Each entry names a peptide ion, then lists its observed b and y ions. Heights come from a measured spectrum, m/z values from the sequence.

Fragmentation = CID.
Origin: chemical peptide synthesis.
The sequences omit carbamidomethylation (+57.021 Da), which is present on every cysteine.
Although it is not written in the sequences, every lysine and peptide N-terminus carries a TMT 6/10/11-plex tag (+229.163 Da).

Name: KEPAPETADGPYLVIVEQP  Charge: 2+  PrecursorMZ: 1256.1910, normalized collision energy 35
587.428	30	b1
699.387	230	b9++
716.471	70	b2
727.898	10	b10++
776.425	20	b11++
857.956	140	b12++
884.561	60	b4
914.498	390	b13++
964.032	689	b14++
981.613	10	b5
1020.575	569	b15++
1070.109	360	b16++
1110.656	50	b6
1114.614	20	y10
1134.630	519	b17++
1198.659	999	b18++
1211.704	30	b7
1229.641	10	y11
1282.741	30	b8
1397.768	340	b9
1454.789	30	b10
1714.905	10	b12
1827.989	30	b13
1927.058	30	b14

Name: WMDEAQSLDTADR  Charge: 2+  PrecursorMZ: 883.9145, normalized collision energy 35
290.146	20	y2
389.190	10	y7++
416.250	160	b1
462.231	679	y4
547.290	100	b2
553.260	10	y10++
577.258	30	y5
610.773	10	y11++
662.317	999	b3
690.342	40	y6
777.374	120	y7
791.360	260	b4
862.397	390	b5
905.432	50	y8
976.469	200	y9
990.455	210	b6
1077.487	120	b7
1105.512	699	y10
1190.571	60	b8
1220.539	120	y11
1305.598	619	b9
1351.579	120	y12
1406.646	20	b10
1477.683	10	b11
1592.710	240	b12

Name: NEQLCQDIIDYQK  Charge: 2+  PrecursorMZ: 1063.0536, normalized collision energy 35
344.213	40	b1
376.276	190	y1
473.256	200	b2
504.334	90	y2
504.800	40	y6++
601.314	220	b3
667.398	999	y3
706.358	30	y9++
714.398	190	b4
762.900	20	y10++
782.425	330	y4
826.929	10	y11++
874.429	180	b5
891.451	80	y12++
895.509	220	y5
1002.488	140	b6
1008.593	559	y6
1117.515	649	b7
1123.620	160	y7
1230.599	220	b8
1251.678	50	y8
1343.683	270	b9
1411.709	210	y9
1458.710	759	b10
1524.793	120	y10
1621.773	60	b11
1652.852	90	y11
1749.832	70	b12
1781.894	50	y12

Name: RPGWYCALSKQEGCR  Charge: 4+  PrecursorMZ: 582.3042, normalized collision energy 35
175.119	20	y1
270.676	10	b3++
363.716	30	b4++
386.271	30	b1
392.171	180	y3
445.248	70	b5++
479.910	50	y10+++
503.769	70	y6++
521.214	40	y4
525.263	110	b6++
540.346	30	b3
547.285	250	y7++
559.982	390	b10+++
560.782	999	b7++
596.290	20	y12+++
602.668	240	b11+++
603.827	190	y8++
615.298	10	y13+++
617.324	100	b8++
639.345	380	y9++
645.682	589	b12+++
647.648	50	y14+++
649.272	50	y5
660.840	80	b9++
664.689	280	b13+++
718.033	400	b14+++
719.361	470	y10++
726.425	40	b4
800.892	140	y11++
839.469	40	b10++
889.488	30	b5
893.932	30	y12++
903.498	20	b11++
922.443	10	y13++
970.969	50	y14++
996.530	10	b13++
1006.530	40	y6
1120.556	20	b7

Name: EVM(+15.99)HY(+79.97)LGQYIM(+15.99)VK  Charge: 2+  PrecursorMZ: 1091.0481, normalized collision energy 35
359.213	70	b1
376.276	200	y1
458.281	80	b2
475.344	40	y2
549.748	10	b6++
605.317	60	b3
622.380	80	y3
723.820	30	b9++
735.464	70	y4
742.376	40	b4
780.362	20	b10++
788.893	30	y10++
853.880	50	b11++
862.411	50	y11++
898.527	90	y5
903.414	40	b12++
911.945	100	y12++
985.405	649	b5
1026.586	999	y6
1083.607	10	y7
1098.489	20	b6
1155.511	40	b7
1196.691	60	y8
1283.569	60	b8
1439.721	30	y9
1446.633	50	b9
1559.717	100	b10
1576.780	40	y10
1706.752	30	b11
1723.815	40	y11
1805.821	60	b12
1822.883	20	y12

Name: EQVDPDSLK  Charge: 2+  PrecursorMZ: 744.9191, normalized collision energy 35
359.213	60	b1
376.276	90	y1
487.271	90	b2
489.360	20	y2
576.392	460	y3
586.340	80	b3
691.419	20	y4
701.367	999	b4
788.472	869	y5
903.498	80	y6
913.446	300	b6
1000.478	10	b7
1002.567	40	y7
1113.562	50	b8
1130.625	30	y8

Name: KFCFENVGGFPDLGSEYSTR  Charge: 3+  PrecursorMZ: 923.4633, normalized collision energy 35
363.199	10	y3
447.767	50	b3++
521.301	40	b4++
526.262	80	y4
562.765	120	y10++
585.823	200	b5++
587.428	30	b1
636.299	20	y11++
642.844	629	b6++
655.305	40	y5
692.378	490	b7++
693.320	230	y13++
720.889	260	b8++
734.497	60	b2
742.337	60	y6
749.400	519	b9++
799.358	160	y7
799.876	90	y15++
822.934	999	b10++
864.397	10	y16++
871.460	30	b11++
894.527	140	b3
912.442	280	y8
928.974	100	b12++
985.516	90	b13++
1014.027	30	b14++
1027.469	80	y9
1041.596	20	b4
1057.543	30	b15++
1122.064	90	b16++
1124.522	919	y10
1170.638	50	b5
1203.596	40	b17++
1247.112	20	b18++
1271.590	70	y11
1284.681	60	b6
1297.635	60	b19++
1328.612	120	y12
1383.750	60	b7
1385.633	440	y13
1440.771	20	b8
1484.702	50	y14
1497.792	40	b9
1598.745	40	y15
1644.861	80	b10

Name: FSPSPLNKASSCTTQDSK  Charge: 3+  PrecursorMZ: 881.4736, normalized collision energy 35
376.276	131	y1
377.239	98	b1
463.308	442	y2
464.271	197	b2
534.763	16	y7++
561.323	33	b3
578.335	49	y3
648.355	98	b4
657.314	33	y10++
665.400	147	b8++
700.919	180	b9++
706.393	49	y4
744.435	98	b10++
745.408	49	b5
787.951	98	b11++
807.441	115	y5
835.943	82	y11++
858.492	246	b6
867.966	82	b12++
892.964	65	y12++
908.489	65	y6
918.490	49	b13++
949.506	16	y13++
969.014	49	b14++
972.535	33	b7
998.033	180	y14++
1033.043	82	b15++
1041.549	82	y15++
1068.519	65	y7
1090.557	999	b16++
1134.073	475	b17++
1155.551	82	y8
1242.583	540	y9
1313.620	65	y10

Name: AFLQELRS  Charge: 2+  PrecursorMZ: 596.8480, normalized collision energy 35
301.207	90	b1
375.235	739	y3
448.276	90	b2
504.278	20	y4
544.327	559	b7++
561.360	170	b3
632.336	40	y5
689.418	200	b4
745.420	60	y6
818.461	999	b5
892.489	150	y7
931.545	100	b6